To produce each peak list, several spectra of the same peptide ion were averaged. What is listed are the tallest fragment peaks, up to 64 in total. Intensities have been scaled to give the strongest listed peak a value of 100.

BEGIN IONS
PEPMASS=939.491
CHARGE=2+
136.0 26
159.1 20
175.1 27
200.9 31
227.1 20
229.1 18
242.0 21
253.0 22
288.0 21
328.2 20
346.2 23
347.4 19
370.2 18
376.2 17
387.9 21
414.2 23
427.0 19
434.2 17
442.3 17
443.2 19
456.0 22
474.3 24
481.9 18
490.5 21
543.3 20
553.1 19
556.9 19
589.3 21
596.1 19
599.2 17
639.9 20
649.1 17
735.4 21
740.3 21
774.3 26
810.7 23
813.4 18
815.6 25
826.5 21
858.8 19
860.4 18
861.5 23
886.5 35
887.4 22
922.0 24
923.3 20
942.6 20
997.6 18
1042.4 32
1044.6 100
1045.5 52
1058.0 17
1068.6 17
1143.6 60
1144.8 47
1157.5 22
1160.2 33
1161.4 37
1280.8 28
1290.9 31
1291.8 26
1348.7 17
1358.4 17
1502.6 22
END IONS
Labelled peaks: 159.1 -> imm(W); 200.9 -> b2; 288.0 -> b3; 328.2 -> y3-H2O; 346.2 -> y3; 474.3 -> y4; 735.4 -> b6; 815.6 -> y7; 886.5 -> y8; 887.4 -> y8 13C; 1044.6 -> y10; 1045.5 -> y10 13C; 1143.6 -> y11; 1144.8 -> y11 13C; 1290.9 -> y12
First choice: VTSNWFVGTAIDIQQAK [confident, 99%]
Explained intensity: 34%
Bond coverage: 9 of 16
Protein match: Cellulose synthase operon protein C (bcsC, P37650)
Protein positions: 1106-1122
Organism: Escherichia coli

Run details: Taxonomy: Escherichia coli. Fragmentation | HCD. Low-resolution MS/MS; allow 0.5 m/z on fragment masses.